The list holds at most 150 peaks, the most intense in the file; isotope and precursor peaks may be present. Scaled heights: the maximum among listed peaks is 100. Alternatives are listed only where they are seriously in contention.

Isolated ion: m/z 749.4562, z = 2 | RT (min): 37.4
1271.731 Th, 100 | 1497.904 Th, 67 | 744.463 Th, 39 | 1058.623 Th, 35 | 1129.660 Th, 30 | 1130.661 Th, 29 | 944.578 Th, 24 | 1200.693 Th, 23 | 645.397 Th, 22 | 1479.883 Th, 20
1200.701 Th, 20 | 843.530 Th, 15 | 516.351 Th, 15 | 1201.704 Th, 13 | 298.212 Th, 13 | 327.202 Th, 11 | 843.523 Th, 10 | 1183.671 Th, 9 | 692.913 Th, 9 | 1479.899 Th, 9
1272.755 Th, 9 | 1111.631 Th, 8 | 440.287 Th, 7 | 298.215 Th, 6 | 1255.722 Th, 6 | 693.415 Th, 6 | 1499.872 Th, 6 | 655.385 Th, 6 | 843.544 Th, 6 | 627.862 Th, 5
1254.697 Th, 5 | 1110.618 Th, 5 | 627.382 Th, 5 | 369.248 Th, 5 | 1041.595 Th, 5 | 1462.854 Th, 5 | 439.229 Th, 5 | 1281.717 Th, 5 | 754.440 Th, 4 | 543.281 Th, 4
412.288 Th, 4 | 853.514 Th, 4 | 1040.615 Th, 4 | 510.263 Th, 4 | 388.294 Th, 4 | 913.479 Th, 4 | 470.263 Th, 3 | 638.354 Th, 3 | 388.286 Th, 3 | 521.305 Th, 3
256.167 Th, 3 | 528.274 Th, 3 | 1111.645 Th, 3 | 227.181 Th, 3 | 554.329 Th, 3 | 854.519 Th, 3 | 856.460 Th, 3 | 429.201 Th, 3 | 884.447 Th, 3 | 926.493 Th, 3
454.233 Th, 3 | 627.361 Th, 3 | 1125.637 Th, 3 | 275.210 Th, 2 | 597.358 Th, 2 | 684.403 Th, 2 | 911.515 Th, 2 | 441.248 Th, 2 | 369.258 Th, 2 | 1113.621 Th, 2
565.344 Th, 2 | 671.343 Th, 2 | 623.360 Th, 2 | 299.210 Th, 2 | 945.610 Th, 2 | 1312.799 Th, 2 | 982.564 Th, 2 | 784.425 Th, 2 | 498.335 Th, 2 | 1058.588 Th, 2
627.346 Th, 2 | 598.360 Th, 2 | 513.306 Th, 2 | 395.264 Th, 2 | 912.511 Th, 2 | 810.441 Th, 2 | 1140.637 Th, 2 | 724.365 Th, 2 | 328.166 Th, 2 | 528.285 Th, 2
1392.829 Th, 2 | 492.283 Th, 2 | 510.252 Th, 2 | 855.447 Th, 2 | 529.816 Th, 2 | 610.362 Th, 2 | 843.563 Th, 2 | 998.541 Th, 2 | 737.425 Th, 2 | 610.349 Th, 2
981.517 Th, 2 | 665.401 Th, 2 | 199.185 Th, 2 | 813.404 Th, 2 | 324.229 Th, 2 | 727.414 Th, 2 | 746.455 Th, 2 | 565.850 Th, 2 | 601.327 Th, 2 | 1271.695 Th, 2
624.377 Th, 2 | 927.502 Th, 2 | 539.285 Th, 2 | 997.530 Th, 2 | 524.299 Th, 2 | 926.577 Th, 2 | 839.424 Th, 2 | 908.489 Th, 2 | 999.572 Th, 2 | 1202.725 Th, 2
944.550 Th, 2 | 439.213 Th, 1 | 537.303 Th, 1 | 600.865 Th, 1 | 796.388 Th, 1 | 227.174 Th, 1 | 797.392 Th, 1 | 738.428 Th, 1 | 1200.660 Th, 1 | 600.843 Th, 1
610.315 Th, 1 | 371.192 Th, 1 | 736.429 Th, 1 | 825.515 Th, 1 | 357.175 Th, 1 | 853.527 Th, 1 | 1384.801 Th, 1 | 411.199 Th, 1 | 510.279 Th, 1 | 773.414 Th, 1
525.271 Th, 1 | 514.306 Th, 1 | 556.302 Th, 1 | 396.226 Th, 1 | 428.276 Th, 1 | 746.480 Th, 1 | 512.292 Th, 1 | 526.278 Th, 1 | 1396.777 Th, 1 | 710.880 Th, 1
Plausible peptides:
#1 LIAAANTVVEQLKK 0.99
Error: +3.5 ppm
Bonds covered: 12 of 13
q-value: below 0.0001
Source protein: Large ribosomal subunit protein bL9 (rplI, A0A3M7TH05)
Position in protein: 61-74
Organism: Chryseobacterium nematophagum
Neutral mass: 1496.898 Da
Order not fixed by the main ion series: none
Annotated peaks: 1271.731 y12; 1497.904 parent; 744.463 y6; 1058.623 y9; 1129.660 y10; 1130.661 y10 13C; 944.578 y8; 1200.693 y11; 645.397 y5; 843.530 y7; 516.351 y4; 1201.704 y11 13C; 298.212 b3; 327.202 internal-IAAA; 1183.671 y11-NH3; 692.913 y13(2+); 440.287 b5; 693.415 y13(2+) 13C; 655.385 b7; 627.862 y12-NH3(2+); 1254.697 y12-NH3; 1110.618 b11; 627.382 y5-H2O; 369.248 b4; 1041.595 y9-NH3; 754.440 b8; 853.514 b9; 1040.615 y9-H2O; 388.294 y3; 470.263 internal-VEQL; 638.354 b7-NH3; 521.305 y9-NH3(2+); 256.167 internal-IAA; 1111.645 y10-H2O; 554.329 b6; 854.519 b9 13C; 627.361 y12-H2O(2+); 275.210 y2; 684.403 y13-NH3(2+); 982.564 b10; 529.816 y9(2+); 737.425 b8-NH3; 926.577 y8-H2O; 537.303 b6-NH3; 227.174 b2; 738.428 b8-NH3 13C; 600.843 y11(2+); 371.192 internal-EQL; 736.429 b8-H2O; 825.515 y7-H2O; 357.175 internal-VEQ; 1384.801 y13

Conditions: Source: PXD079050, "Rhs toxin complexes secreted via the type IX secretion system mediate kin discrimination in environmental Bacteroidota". Organism(s): Chryseobacterium nematophagum. Experimental condition: material: culture supernatant (secreted proteins); time: overnight culture; extract: TCA precipitation. The protease used was trypsin. These spectra were measured on timsTOF HT.